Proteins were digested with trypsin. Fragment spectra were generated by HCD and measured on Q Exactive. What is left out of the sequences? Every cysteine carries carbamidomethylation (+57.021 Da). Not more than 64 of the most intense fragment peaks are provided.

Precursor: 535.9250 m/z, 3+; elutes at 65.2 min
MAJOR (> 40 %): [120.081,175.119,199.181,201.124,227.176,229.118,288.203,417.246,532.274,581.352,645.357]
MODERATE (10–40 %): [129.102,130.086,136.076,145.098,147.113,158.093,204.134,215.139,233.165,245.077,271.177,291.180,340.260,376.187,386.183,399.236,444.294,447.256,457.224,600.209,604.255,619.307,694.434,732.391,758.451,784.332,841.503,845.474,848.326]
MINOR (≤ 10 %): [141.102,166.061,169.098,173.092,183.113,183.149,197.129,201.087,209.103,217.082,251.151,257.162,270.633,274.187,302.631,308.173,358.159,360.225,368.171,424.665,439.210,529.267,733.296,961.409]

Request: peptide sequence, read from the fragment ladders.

The precursor sits at m/z 535.9250 with charge 3+, so the neutral mass is 1604.753 Da.

y series from the C-terminal end, starting value H2O + H+ (19.018):
y1 175.119: +156.101 = R
y2 288.203: +113.084 = L/I
y3 417.246: +129.043 = E
y4 532.274: +115.028 = D
y5 645.357: +113.083 = L/I
From the final y ion to the whole peptide (MH+): 960.40 = an unassigned stretch

b ladder as read from the N-terminus, with a proton (1.007) as the base:
b 386.183: +385.176 = an unassigned stretch
b 457.224: +71.041 = A
b 604.255: +147.031 = M(+15.99)
b 733.296: +129.041 = E
b 848.326: +115.030 = D
b 961.409: +113.083 = L/I

Partial sequence: [385.176]AM(ox)EDLLDELR. Any L could be I.

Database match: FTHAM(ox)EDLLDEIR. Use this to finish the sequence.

Gap 385.176 -> FTH (385.175)
Whole peptide: calculated 1604.750 Da, measured 1604.753.

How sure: 0.99
Annotation: imm F at 120.081, y_1-NH3 at 158.093, y_1 at 175.119, internal-LL-CO at 199.181, internal-DL-CO at 201.124, internal-HA at 209.103, internal-ED-CO at 217.082, internal-LL at 227.176, internal-DL at 229.118, internal-ED at 245.077, y_2-NH3 at 271.177, y_2 at 288.203, b_5++ at 302.631, internal-EDL at 358.159, b_3-H2O at 368.171, b_3 at 386.183, y_3-H2O at 399.236, y_3 at 417.246, b_7++ at 424.665, b_4-H2O at 439.210, b_4 at 457.224, y_4 at 532.274, b_5 at 604.255, y_5 at 645.357, b_6 at 733.296, b_7-CH4SO at 784.332, b_7 at 848.326, b_8 at 961.409